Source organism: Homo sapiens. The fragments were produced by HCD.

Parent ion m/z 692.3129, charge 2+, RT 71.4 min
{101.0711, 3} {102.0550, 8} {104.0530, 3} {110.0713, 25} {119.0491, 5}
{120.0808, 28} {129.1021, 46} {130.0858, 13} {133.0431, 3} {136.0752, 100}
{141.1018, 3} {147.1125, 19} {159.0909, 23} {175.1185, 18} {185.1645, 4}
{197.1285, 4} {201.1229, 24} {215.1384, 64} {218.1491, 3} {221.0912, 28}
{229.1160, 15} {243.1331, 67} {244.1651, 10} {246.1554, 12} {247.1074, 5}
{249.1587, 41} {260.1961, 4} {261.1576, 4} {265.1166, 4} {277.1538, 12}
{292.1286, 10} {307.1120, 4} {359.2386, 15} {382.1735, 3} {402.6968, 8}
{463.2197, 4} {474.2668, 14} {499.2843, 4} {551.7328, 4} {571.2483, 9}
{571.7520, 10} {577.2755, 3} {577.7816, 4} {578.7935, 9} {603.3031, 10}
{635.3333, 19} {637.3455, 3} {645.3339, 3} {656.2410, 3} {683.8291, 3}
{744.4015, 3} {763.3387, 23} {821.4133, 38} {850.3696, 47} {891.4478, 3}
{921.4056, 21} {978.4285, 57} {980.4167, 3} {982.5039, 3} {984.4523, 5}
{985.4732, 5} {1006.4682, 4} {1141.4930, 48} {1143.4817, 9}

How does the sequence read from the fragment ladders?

The precursor appears at m/z 692.3129 with charge 2+; its neutral mass is 1382.611 Da.

We read the y series from the C-terminus, starting from water plus a proton (19.018):
y1 175.1185: +156.1007 = R
y2 246.1554: +71.0369 = A
y3 359.2386: +113.0832 = L/I
y4 474.2668: +115.0282 = D
y5 603.3031: +129.0363 = E
y6 763.3387: +160.0356 = C(+57.02)
y7 850.3696: +87.0309 = S
y8 921.4056: +71.0360 = A
y9 978.4285: +57.0229 = G
y10 1141.4930: +163.0645 = Y
From the last y ion to the whole peptide (MH+): 242.13 = possibly E + L/I, or K + N (order not shown)

Reading the b ions from the N-terminus, with a proton (1.007) as the start:
b2 243.1331: +242.1258 = possibly E + L/I, or K + N (order not shown)
b4 463.2197: +220.0866 = possibly G + Y (order not shown)

From these steps alone: <242.1258>YGASC(cam)EDLAR. Any L could be I.

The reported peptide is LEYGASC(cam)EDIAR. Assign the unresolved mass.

The gap of 242.1258 is LE, calculated 242.127.
Its calculated mass is 1382.614 Da, and the precursor gives 1382.611.

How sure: firm, 99%
Identified fragments: 175.12: y1, 246.16: y2, 359.24: y3, 474.27: y4, 603.30: y5, 763.34: y6, 382.17: y6^2+, 850.37: y7, 921.41: y8, 978.43: y9, 1141.49: y10, 571.25: y10^2+, 243.13: b2, 463.22: b4, 215.14: a2, 201.12: int(DI-CO), 221.09: int(YG), 229.12: int(DI), 292.13: int(YGA), 102.06: immonium E, 133.04: immonium C(cam), 136.08: immonium Y, 571.75: y10^2+ isotope